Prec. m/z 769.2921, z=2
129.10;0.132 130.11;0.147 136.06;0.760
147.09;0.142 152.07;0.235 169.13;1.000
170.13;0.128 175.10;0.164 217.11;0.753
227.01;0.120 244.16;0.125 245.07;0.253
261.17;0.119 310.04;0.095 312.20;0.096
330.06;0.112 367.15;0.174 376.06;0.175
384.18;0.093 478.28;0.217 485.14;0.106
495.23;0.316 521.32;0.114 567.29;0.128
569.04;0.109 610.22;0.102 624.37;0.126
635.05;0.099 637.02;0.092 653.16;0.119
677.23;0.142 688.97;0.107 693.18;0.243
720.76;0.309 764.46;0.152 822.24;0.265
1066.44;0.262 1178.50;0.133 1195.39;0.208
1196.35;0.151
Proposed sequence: LMEDEET[Phospho]DQGYK
Certainty: high, 99%
Matched intensity: 56%; Neutral mass: 1536.570 Da
Annotation: {"Y immonium": 136.06, "a2": 217.11, "y4": 495.23, "prec-H3PO4++": 720.76, "y7-H3PO4": 822.24, "y9-H3PO4": 1066.44, "b2": 245.07, "y6-H3PO4": 693.18, "y4-NH3": 478.28, "y10-H3PO4": 1195.39, "y3": 367.15, "y10-H3PO4 isotope": 1196.35, "y1-NH3": 130.11, "y1": 147.09, "y1-H2O": 129.10, "b2-H2O": 227.01, "y5": 610.22, "y2": 310.04}

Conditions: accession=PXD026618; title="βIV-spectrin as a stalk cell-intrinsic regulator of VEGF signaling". The sample is from Mus musculus. Sample details: material: endothelial cells; extract: phosphopeptide enrichment, TiO2. The measurements were made on Orbitrap Fusion Lumos. Fragments were measured at unit resolution, so match them within 0.5 m/z.